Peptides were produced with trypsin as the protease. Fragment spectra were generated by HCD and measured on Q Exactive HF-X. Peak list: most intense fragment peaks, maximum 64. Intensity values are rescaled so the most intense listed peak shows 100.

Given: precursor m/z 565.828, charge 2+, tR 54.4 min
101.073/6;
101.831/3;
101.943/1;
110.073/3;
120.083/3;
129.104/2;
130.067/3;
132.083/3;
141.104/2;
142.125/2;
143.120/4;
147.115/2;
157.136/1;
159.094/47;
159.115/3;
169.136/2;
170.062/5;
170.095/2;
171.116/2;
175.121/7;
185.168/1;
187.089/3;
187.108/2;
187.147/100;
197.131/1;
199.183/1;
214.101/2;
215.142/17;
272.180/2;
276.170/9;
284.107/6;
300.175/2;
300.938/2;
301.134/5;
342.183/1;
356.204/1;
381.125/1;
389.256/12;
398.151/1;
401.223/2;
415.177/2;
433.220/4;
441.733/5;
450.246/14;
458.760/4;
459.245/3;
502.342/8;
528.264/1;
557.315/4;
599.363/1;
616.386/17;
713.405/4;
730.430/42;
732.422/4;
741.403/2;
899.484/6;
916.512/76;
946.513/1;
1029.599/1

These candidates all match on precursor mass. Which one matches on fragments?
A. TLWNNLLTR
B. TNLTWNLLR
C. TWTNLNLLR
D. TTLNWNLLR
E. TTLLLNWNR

It is A, TLWNNLLTR.

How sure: 99%
Peak identities:
* 175.121 = y1
* 276.170 = y2
* 389.256 = y3
* 502.342 = y4
* 616.386 = y5
* 730.430 = y6
* 916.512 = y7
* 458.760 = y7 2+
* 1029.599 = y8
* 215.142 = b2
* 401.223 = b3
* 599.363 = y5-NH3
* 713.405 = y6-NH3
* 899.484 = y7-NH3
* 450.246 = y7-NH3 2+
* 197.131 = b2-H2O
* 187.147 = a2
* 557.315 = precursor-NH3 2+
* 272.180 = int(LW-CO)
* 300.175 = int(LW)
* 301.134 = int(WN)
* 342.183 = int(NNL)
* 415.177 = int(WNN)
* 528.264 = int(LWNN)
* 159.094 = imm. W